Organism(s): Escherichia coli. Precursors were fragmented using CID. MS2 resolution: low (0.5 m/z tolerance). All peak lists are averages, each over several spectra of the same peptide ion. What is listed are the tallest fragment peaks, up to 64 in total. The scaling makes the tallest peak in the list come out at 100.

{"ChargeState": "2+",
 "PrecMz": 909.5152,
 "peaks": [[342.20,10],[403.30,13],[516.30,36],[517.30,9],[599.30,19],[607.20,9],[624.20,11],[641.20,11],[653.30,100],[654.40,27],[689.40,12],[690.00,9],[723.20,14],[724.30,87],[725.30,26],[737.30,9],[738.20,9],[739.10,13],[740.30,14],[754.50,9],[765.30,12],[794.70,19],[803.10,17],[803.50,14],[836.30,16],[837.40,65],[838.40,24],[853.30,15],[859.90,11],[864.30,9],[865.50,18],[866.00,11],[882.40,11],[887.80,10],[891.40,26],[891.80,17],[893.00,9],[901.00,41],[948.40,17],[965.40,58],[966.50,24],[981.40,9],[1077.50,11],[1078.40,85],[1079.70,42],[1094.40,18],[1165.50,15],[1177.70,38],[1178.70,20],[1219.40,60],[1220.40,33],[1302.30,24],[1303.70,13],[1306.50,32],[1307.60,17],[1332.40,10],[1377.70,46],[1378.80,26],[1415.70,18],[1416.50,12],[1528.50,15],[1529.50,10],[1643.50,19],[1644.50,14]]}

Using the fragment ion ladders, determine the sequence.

The precursor's neutral mass is 1817.016 Da, given m/z 909.5152 and charge 2+.

For the y series, read from the C-terminus and start from water plus a proton (19.018):
y? 403.30: +384.28 = a gap of unknown composition
y? 516.30: +113.00 = L/I
y? 653.30: +137.00 = H
y? 724.30: +71.00 = A
y? 837.40: +113.10 = L/I
y? 965.40: +128.00 = K/Q
y? 1078.40: +113.00 = L/I
y? 1177.70: +99.30 = V
y? 1306.50: +128.80 = E
y? 1377.70: +71.20 = A
Between the last y ion and the whole peptide (MH+): 440.32 = a gap of unknown composition

b ladder, starting at 1.007 for a proton, read from the N-terminus:
b? 342.20: +341.19 = a gap of unknown composition
b? 641.20: +299.00 = a gap that may be L/I + W (this step gives no order)
b? 740.30: +99.10 = V
b? 853.30: +113.00 = L/I
b? 981.40: +128.10 = K/Q
b? 1094.40: +113.00 = L/I
b? 1165.50: +71.10 = A
b? 1415.70: +250.20 = a gap that may be C + F, or C + M(+15.99), or H + L/I, or S + Y (this step gives no order)
Last b ion to MH+ minus water: 384.31 = a gap of unknown composition

Across the two ladders, b 342.20 to the complement of y 1377.70: 99.13 = V

These steps get as far as <341.19>VAEVL(K/Q)LAHL<384.28>, leaving the gaps open. Mass does not tell L from I, so L stands for either.

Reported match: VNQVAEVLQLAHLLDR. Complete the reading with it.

VNQ weighs 341.170, for the gap of 341.19.
LDR weighs 384.212, for the gap of 384.28.
Whole peptide: calculated 1817.016 Da, measured 1817.016.

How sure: 99%
Fragment annotation: b3 342.20, y3 403.30, y4 516.30, y4 M+1 517.30, b6-NH3 624.20, b6 641.20, y5 653.30, y5 M+1 654.40, y12++ 689.40, b7-NH3 723.20, y6 724.30, y6 M+1 725.30, y13++ 739.10, b7 740.30, y14++ 803.10, b8-NH3 836.30, y7 837.40, y7 M+1 838.40, b8 853.30, y15++ 859.90, y8-NH3 948.40, y8 965.40, y8 M+1 966.50, b9 981.40, b10-NH3 1077.50, y9 1078.40, b10 1094.40, b11 1165.50, y10 1177.70, y10 M+1 1178.70, y11 1306.50, y11 M+1 1307.60, y12 1377.70, y12 M+1 1378.80, b13 1415.70, b13 M+1 1416.50